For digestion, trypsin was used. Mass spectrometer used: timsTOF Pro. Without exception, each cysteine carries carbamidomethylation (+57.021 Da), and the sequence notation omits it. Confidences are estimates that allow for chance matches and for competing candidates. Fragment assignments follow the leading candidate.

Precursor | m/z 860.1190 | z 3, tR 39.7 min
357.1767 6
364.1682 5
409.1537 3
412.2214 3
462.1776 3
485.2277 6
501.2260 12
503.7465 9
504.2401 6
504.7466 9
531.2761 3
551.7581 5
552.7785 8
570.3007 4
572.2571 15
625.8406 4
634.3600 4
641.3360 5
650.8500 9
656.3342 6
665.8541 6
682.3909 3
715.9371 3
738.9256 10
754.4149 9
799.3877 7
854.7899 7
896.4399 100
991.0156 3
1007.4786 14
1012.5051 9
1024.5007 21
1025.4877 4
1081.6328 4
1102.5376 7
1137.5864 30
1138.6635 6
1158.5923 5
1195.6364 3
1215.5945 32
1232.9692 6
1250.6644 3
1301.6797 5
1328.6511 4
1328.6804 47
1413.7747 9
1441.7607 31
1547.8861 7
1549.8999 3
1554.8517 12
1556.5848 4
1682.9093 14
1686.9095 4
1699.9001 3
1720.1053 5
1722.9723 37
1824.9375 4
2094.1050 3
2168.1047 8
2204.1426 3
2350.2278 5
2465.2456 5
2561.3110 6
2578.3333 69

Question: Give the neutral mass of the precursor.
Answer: From (m/z − 1.00728) × 3 we get 2577.335 Da.

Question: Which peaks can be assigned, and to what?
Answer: [(364.1682, "y3"), (501.2260, "y4"), (572.2571, "y5"), (799.3877, "y7"), (896.4399, "y8"), (1024.5007, "y9"), (1137.5864, "y10"), (1250.6644, "y11"), (625.8406, "y11++"), (682.3909, "y12++"), (1824.9375, "y16"), (991.0156, "y17++"), (2094.1050, "y18"), (2350.2278, "y20"), (2465.2456, "y21"), (357.1767, "b3"), (485.2277, "b4"), (754.4149, "b6"), (1158.5923, "b9"), (1215.5945, "b10"), (1328.6804, "b11"), (1441.7607, "b12"), (1554.8517, "b13"), (1682.9093, "b14"), (1007.4786, "y9-NH3"), (504.2401, "y9-NH3++"), (656.3342, "b11-NH3++"), (1413.7747, "a12"), (2578.3333, "prec"), (462.1776, "internal PCFG")]

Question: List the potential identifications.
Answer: IDQQIRPCFGLLLQPNLAHGCK (confidence 99%)

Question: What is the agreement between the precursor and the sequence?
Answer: The calculated m/z comes out at 860.1175, for an error of +1.7 ppm.